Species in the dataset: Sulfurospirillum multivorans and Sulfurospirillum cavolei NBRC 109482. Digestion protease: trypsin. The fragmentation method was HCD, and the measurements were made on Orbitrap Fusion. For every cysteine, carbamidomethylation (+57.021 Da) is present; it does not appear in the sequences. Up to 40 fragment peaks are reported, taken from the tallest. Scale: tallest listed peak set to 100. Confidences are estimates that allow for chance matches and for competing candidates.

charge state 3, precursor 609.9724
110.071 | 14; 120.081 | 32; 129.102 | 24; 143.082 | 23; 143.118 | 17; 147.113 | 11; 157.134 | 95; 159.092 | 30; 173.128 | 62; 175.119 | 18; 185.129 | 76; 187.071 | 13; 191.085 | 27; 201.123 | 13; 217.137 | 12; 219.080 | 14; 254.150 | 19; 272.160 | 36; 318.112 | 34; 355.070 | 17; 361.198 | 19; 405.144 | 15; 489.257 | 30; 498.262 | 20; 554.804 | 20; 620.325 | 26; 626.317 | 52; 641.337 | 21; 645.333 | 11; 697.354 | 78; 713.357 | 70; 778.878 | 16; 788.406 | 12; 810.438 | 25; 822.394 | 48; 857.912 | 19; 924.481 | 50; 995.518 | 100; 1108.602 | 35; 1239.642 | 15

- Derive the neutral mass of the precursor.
  The neutral mass is 1826.895 Da, from (m/z − 1.00728) × 3.

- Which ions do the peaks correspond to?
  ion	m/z
immonium H	110.071
a(2)	157.134
immonium W	159.092
y(1)	175.119
b(2)	185.129
int. GE	187.071
int. SM-CO	191.085
int. SM	219.080
b(3)-H2O	254.150
b(3)	272.160
int. MGE	318.112
y(2)	361.198
int. SMGE	405.144
y(3)	489.257
y(8)++	498.262
y(9)++	554.804
y(10)++	620.325
y(4)	626.317
y(5)	697.354
y(12)++	713.357
y(13)++	778.878
y(6)	810.438
y(14)++	822.394
y(15)++	857.912
y(7)	924.481
y(8)	995.518
y(9)	1108.602
y(10)	1239.642

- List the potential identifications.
  LASMGEMIANIAHQWR (very strong)

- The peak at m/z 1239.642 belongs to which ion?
  The m/z 1239.642 peak is y(10), meaning the last 10 residues (MIANIAHQWR), charge 1+.